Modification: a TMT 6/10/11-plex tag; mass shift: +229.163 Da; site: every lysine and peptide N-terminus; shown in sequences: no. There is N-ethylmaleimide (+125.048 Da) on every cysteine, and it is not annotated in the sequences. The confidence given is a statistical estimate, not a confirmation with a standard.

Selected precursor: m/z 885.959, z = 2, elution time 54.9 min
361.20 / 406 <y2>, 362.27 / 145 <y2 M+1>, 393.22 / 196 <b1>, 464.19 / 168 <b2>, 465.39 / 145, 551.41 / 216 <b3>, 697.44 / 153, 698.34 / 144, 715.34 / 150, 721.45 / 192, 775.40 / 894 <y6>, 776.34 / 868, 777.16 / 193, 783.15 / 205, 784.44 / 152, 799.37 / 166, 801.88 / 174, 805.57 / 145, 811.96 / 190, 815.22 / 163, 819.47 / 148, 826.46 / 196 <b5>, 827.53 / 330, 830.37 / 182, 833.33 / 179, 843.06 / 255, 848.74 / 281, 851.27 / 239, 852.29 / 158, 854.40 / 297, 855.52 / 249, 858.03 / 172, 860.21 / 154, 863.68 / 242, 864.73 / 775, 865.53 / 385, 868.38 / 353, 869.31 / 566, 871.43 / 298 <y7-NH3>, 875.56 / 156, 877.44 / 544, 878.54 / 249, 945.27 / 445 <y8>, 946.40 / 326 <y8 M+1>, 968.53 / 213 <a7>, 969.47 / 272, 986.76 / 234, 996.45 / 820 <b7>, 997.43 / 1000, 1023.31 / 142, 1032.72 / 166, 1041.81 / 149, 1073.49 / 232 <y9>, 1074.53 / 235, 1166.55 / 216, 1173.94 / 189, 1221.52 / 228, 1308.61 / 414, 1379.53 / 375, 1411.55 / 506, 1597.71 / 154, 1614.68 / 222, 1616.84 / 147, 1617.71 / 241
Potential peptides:
1. YASFQGIPSTEWR (confidence 99%)
Molecular formula: C79[13C]4H120N19[15N]O23
Share of listed intensity explained: 25%
Bond coverage: 7 of 12
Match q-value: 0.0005
Protein match: LHFPL tetraspan subfamily member 6 protein (Lhfpl6, Q8BM86)
Position in protein: 71-83
Precursor neutral mass: 1769.903 Da

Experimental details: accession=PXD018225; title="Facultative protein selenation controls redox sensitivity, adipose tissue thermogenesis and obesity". Sampled organism(s): Mus musculus. The enzyme used for digestion was trypsin. MS2 spectra: CID, acquired on LTQ Orbitrap Velos. Fragments were measured at unit resolution, so match them within 0.5 m/z.